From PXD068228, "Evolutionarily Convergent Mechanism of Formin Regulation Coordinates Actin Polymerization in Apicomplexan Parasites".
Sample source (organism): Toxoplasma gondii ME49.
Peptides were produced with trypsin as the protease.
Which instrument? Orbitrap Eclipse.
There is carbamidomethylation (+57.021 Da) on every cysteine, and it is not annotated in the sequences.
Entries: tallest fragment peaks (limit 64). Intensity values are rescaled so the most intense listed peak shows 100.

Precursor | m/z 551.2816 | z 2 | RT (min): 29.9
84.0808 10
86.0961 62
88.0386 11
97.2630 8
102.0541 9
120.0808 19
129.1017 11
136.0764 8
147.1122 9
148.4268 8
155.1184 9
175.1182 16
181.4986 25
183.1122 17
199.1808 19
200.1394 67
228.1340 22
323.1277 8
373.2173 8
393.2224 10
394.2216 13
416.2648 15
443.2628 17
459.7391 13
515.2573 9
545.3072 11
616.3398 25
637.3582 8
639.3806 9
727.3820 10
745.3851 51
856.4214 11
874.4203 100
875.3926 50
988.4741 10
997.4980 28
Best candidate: NLEEAELQR (prob. 99%)
Modifications: none | Mass error: +2.2 ppm | Bonds covered: 6 of 8 | Protein match: Uncharacterized protein (TGME49_290910, S8GHW9) | Taxon: Toxoplasma gondii | Precursor neutral mass: 1100.549 Da | Residues the ladder does not order: N1-L2, L7-Q8
Interpreted peaks: 86.0961 imm L/I, 102.0541 imm E, 175.1182 y1, 200.1394 a2, 228.1340 b2, 416.2648 y3, 545.3072 y4, 616.3398 y5, 727.3820 y6-H2O, 745.3851 y6, 856.4214 y7-H2O, 874.4203 y7